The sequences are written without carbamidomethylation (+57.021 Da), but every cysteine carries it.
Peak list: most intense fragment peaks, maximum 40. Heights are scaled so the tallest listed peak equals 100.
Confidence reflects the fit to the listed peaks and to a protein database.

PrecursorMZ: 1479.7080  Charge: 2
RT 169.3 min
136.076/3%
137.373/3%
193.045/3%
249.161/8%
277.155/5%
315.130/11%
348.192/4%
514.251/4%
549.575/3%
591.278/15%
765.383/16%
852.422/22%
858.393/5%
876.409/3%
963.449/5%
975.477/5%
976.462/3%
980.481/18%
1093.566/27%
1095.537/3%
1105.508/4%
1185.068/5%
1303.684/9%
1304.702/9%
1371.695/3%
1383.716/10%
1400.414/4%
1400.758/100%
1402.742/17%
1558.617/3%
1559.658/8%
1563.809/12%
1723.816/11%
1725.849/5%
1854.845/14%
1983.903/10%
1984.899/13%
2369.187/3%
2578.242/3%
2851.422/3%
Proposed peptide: YLAGADPSTVEMCYPPIIQSGGNYNLK (99%)
Mods: only the fixed ones; Molecular formula: C131H200N32O42S2; Mass error: +2.5 ppm; Matched intensity: 74%; Source protein: FACT complex subunit SPT16 (SUPT16H, Q9Y5B9); Location: 230-256; Organism: Homo sapiens; Order not shown by the fragments: Y1-L2, G4-D6, P7-T9, E11-C13, P16-I17, G21-K27
Assignments: imm Y = 136.08, a2 = 249.16, b2 = 277.16, internal AGAD = 315.13, b3 = 348.19, internal PSTVE = 514.25, b6 = 591.28, y7 = 765.38, y8 = 852.42, b9-H2O = 858.39, b9 = 876.41, y9-NH3 = 963.45, b10 = 975.48, y9 = 980.48, y10 = 1093.57, y12 = 1303.68, y13-NH3 = 1383.72, y13 = 1400.76, y14 = 1563.81, y17 = 1983.90, y17 M+1 = 1984.90

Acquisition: Derived from Homo sapiens. Recorded for this sample: strain: MCF7; material: cell line. For digestion, trypsin was used. Fragmentation technique: HCD.